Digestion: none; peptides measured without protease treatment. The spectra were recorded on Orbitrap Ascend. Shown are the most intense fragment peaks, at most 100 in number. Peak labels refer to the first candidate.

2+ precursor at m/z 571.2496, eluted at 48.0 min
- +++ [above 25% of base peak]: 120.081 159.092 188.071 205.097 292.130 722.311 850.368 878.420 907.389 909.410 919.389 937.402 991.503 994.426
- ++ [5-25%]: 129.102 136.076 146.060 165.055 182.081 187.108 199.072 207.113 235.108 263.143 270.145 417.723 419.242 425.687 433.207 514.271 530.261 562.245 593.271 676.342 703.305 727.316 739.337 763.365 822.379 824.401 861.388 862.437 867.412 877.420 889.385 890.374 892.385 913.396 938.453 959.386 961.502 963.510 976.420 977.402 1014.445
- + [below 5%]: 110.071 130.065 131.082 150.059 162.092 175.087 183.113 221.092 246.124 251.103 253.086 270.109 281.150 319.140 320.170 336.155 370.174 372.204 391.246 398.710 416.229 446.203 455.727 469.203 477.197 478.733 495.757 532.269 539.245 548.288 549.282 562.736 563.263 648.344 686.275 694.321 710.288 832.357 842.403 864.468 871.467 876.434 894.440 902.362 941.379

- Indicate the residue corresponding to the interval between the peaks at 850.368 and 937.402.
  For a gap of 87.034, the match is serine (S), with residue mass 87.032.

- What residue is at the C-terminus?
  W = tryptophan.

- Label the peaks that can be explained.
  120.08: immonium F, 159.09: immonium W, 205.10: y1+, 207.11: a2+, 235.11: b2+, 292.13: y2+, 425.69: b7++, 446.20: internal SSRD, 469.20: b8++, 562.25: prec-H2O++, 562.74: prec-NH3++, 593.27: b5+, 694.32: a6+, 722.31: b6+, 822.38: a7+, 832.36: b7-H2O+, 850.37: b7+, 889.39: y7-H2O+, 890.37: y7-NH3+, 907.39: y7+, 909.41: a8+, 919.39: b8-H2O+, 937.40: b8+, 976.42: y8-H2O+, 977.40: y8-NH3+, 994.43: y8+

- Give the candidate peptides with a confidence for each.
  FSSRDEQSW
Match confidence: 99%
Not ruled out: none

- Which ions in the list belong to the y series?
  y1, y2, y7 and y8.

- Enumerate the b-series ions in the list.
  b2, b5, b6, b7 and b8.

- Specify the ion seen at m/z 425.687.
  m/z 425.687 corresponds to b7++, i.e. the first 7 residues (FSSRDEQ), charge 2+.